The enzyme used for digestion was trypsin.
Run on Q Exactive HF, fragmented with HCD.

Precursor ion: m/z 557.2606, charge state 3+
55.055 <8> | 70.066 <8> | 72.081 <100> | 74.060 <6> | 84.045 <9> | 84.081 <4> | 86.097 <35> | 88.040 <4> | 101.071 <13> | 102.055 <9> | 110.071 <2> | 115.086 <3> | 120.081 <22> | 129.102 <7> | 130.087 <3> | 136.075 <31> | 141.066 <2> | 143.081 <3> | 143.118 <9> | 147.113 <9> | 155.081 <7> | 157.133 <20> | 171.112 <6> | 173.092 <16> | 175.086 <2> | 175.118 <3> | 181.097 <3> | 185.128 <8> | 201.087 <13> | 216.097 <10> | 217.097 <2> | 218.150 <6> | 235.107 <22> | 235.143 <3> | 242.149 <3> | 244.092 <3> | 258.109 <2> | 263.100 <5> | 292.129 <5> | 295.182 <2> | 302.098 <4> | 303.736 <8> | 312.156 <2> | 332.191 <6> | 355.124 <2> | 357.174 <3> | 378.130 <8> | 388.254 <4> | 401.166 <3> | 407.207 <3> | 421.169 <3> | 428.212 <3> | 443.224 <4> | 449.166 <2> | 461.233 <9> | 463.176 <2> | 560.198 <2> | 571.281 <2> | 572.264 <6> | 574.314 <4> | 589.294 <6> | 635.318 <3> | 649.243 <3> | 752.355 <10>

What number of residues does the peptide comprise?
Length: 15 residues.

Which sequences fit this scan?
{"AEFDDAVAVYQENAK": 0.99}

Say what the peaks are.
147.113 [y1+], 74.060 [y1++], 218.150 [y2+], 332.191 [y3+], 461.233 [y4+], 589.294 [y5+], 752.355 [y6+], 201.087 [b2+], 463.176 [b4+], 649.243 [b6+], 129.102 [y1-H2O+], 130.087 [y1-NH3+], 443.224 [y4-H2O+], 571.281 [y5-H2O+], 572.264 [y5-NH3+], 560.198 [b5-H2O+], 173.092 [a2+], 143.118 [AV-CO internal], 171.112 [AV internal], 216.097 [EN-CO internal], 235.107 [FD-CO internal], 242.149 [AVA internal], 244.092 [EN internal], 258.109 [QE internal], 263.100 [FD internal], 292.129 [YQ internal], 302.098 [DDA internal], 357.174 [DAVA internal], 378.130 [FDD internal], 401.166 [DDAV internal], 421.169 [YQE internal], 449.166 [FDDA internal], 72.081 [immonium V], 84.045 [immonium E-H2O], 84.081 [immonium K-NH3], 88.040 [immonium D], 101.071 [immonium Q], 102.055 [immonium E], 120.081 [immonium F], 136.075 [immonium Y]

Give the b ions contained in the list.
b2, b4 and b6.